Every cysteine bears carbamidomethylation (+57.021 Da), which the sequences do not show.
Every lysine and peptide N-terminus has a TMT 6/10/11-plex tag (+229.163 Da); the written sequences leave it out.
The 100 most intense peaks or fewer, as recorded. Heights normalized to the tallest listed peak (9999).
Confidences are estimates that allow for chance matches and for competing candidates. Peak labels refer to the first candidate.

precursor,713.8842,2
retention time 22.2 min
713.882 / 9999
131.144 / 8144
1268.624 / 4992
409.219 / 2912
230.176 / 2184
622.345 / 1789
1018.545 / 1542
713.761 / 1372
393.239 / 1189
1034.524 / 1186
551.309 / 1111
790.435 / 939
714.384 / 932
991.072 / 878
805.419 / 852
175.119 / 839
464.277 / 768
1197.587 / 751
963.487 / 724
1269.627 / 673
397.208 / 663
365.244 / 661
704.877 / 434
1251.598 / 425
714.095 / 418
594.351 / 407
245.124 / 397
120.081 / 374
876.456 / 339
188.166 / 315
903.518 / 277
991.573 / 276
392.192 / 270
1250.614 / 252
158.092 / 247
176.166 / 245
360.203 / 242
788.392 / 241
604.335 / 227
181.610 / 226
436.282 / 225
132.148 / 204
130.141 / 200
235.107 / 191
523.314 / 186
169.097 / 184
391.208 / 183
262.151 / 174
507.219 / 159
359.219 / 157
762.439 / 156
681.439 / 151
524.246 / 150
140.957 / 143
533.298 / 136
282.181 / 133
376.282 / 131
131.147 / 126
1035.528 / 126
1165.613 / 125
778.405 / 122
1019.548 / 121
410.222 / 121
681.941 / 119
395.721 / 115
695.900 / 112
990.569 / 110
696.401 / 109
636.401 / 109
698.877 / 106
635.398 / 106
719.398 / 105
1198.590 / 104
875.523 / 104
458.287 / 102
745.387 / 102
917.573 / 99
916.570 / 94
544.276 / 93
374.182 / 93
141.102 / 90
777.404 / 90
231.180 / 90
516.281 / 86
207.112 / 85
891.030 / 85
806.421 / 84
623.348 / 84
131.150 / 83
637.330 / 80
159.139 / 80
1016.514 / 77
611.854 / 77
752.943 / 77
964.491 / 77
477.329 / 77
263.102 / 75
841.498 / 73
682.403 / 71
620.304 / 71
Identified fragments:
175.119: y1
262.151: y2
409.219: y3
524.246: y4
637.330: y5
805.419: y7
876.456: y8
963.487: y9
1034.524: y10
393.239: b1
464.277: b2
551.309: b3
622.345: b4
719.398: b5
790.435: b6
903.518: b7
1018.545: b8
1165.613: b9
158.092: y1-NH3
245.124: y2-NH3
391.208: y3-H2O
392.192: y3-NH3
507.219: y4-NH3
620.304: y5-NH3
788.392: y7-NH3
1016.514: y10-H2O
533.298: b3-H2O
604.335: b4-H2O
365.244: a1
436.282: a2
523.314: a3
762.439: a6
875.523: a7
704.877: prec-H2O++
713.882: prec++
141.102: AP-CO internal
169.097: AP internal
207.112: FS-CO internal
235.107: FS internal
263.102: DF internal
282.181: PAL internal
397.208: PALD internal
544.276: PALDF internal
120.081: imm F
130.141: reporter
131.144: reporter
131.147: reporter
131.150: reporter
132.148: reporter 13C
410.222: y3 13C
623.348: b4 13C
714.384: prec++ 13C
806.421: y7 13C
964.491: y9 13C
1019.548: b8 13C
1035.528: y10 13C
Candidate: YASAPALDFSR
How sure: almost certain
Alternatives: none found
Elemental formula: C62[13C]4H100N15[15N]O19; Calculated mass: 1425.7455 Da; Precursor error: +5.8 ppm; Explained intensity: 71%; Protein: D-tagatose-1,6-bisphosphate aldolase subunit GatY (gatY, Q8X4R2); Location: 183-193; Protein's organism: Escherichia coli

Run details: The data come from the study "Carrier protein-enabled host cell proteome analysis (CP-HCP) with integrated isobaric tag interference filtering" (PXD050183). The sample material stems from Escherichia coli. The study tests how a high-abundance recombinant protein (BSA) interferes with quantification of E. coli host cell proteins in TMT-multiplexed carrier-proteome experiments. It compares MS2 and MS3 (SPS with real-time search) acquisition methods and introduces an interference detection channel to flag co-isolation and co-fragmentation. The sample: strain: DH5-alpha; material: cell lysate digest; medium: LB broth. Enzyme: trypsin. MS2 spectra: HCD, acquired on Orbitrap Fusion.